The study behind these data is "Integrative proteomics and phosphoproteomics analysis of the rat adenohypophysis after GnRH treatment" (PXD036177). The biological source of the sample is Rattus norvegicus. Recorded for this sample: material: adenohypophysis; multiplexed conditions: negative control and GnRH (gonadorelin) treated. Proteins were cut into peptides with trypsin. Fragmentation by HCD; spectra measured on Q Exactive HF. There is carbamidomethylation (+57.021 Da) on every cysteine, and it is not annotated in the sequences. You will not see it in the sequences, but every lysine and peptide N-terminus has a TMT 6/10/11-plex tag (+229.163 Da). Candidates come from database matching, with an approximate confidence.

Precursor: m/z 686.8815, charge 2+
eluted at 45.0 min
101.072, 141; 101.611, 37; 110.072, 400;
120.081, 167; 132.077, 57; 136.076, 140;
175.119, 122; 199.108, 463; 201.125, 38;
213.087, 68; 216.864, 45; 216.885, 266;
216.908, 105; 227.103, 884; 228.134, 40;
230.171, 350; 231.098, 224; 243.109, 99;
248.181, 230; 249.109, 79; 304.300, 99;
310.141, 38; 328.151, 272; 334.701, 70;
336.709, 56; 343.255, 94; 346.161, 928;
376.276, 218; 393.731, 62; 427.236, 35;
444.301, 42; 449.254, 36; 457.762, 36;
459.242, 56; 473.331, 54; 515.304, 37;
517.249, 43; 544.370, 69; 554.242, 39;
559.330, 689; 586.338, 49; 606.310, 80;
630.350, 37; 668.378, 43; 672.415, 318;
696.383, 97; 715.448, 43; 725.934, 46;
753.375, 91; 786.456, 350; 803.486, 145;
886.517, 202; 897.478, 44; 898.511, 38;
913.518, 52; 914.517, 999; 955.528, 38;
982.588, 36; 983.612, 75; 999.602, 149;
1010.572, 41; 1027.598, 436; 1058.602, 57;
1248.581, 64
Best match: LTDINQLPET
P(correct): 99%
Chemical formula: C57[13C]4H102N13[15N]O21
Calculated monoisotopic mass: 1371.7449 Da
Error: +2.6 ppm
Matched intensity: 66%
Cleavages seen: 8 of 9
Organism: Rattus norvegicus
Neutral mass: 1371.748 Da
Order not shown by the fragments: E9-T10
Labelled peaks:
101.072, 141 = immonium Q; 101.611, 37 = unassigned; 110.072, 400 = unassigned;
120.081, 167 = unassigned; 132.077, 57 = unassigned; 136.076, 140 = unassigned;
175.119, 122 = unassigned; 199.108, 463 = int PE-CO; 201.125, 38 = unassigned;
213.087, 68 = unassigned; 216.864, 45 = unassigned; 216.885, 266 = unassigned;
216.908, 105 = unassigned; 227.103, 884 = int PE; 228.134, 40 = int IN;
230.171, 350 = whole tag; 231.098, 224 = y2-H2O; 243.109, 99 = int NQ;
248.181, 230 = unassigned; 249.109, 79 = y2; 304.300, 99 = unassigned;
310.141, 38 = unassigned; 328.151, 272 = y3-H2O; 334.701, 70 = unassigned;
336.709, 56 = unassigned; 343.255, 94 = b1; 346.161, 928 = y3;
376.276, 218 = unassigned; 393.731, 62 = unassigned; 427.236, 35 = unassigned;
444.301, 42 = b2; 449.254, 36 = unassigned; 457.762, 36 = unassigned;
459.242, 56 = y4; 473.331, 54 = unassigned; 515.304, 37 = unassigned;
517.249, 43 = unassigned; 544.370, 69 = unassigned; 554.242, 39 = unassigned;
559.330, 689 = b3; 586.338, 49 = unassigned; 606.310, 80 = unassigned;
630.350, 37 = unassigned; 668.378, 43 = unassigned; 672.415, 318 = b4;
696.383, 97 = unassigned; 715.448, 43 = unassigned; 725.934, 46 = unassigned;
753.375, 91 = unassigned; 786.456, 350 = b5; 803.486, 145 = unassigned;
886.517, 202 = a6; 897.478, 44 = unassigned; 898.511, 38 = unassigned;
913.518, 52 = unassigned; 914.517, 999 = b6; 955.528, 38 = unassigned;
982.588, 36 = unassigned; 983.612, 75 = unassigned; 999.602, 149 = a7;
1010.572, 41 = b7-NH3; 1027.598, 436 = b7; 1058.602, 57 = unassigned;
1248.581, 64 = unassigned